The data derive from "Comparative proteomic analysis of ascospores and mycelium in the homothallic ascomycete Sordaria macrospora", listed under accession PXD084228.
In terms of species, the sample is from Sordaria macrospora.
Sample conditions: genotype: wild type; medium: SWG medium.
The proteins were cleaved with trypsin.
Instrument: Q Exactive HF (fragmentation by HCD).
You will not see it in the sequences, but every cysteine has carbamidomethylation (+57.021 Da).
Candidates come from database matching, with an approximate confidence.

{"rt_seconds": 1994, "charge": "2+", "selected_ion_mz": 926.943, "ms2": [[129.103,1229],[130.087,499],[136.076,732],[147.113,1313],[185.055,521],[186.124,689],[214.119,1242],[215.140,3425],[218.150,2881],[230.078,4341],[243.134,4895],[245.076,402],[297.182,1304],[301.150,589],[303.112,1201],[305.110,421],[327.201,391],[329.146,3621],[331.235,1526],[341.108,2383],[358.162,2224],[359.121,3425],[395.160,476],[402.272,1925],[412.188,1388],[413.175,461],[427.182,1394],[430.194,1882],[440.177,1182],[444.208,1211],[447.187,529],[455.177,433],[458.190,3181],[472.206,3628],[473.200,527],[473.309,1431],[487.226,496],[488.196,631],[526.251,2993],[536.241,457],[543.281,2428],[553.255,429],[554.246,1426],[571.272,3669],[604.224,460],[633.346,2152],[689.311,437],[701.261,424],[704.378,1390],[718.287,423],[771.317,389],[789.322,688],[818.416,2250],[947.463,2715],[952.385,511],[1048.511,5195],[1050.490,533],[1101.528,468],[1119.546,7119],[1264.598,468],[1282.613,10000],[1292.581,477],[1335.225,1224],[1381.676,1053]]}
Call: IEDNVYATENACAAIAK
How sure: 0.99
Modifications: only the fixed ones | Theoretical neutral mass: 1851.8673 Da | Matched intensity: 81% | Bonds covered: 15 of 16 | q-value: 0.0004 | Species: Sordaria macrospora | Observed mass: 1851.871 Da
Fragment matches:
y12: 1282.613
y11: 1119.546
y10: 1048.511
b2: 243.134
int(DN): 230.078
b5: 571.272
b4: 472.206
int(DNV): 329.146
a2: 215.140
int(EDN): 359.121
int(EDNV): 458.190
y2: 218.150
y9: 947.463
a5: 543.281
int(EDN-H2O): 341.108
y8: 818.416
b3: 358.162
y6: 633.346
y4: 402.272
y3: 331.235
y5: 473.309
b5-NH3: 554.246
y7: 704.378
y1: 147.113
int(NV): 214.119
y1-H2O: 129.103
a4: 444.208
int(ACA): 303.112
y13: 1381.676
imm Y: 136.076
int(NV-CO): 186.124
y1-NH3: 130.087
y11-H2O: 1101.528
y12-H2O: 1264.598
b4-NH3: 455.177
int(ED): 245.076
int(AAIA): 327.201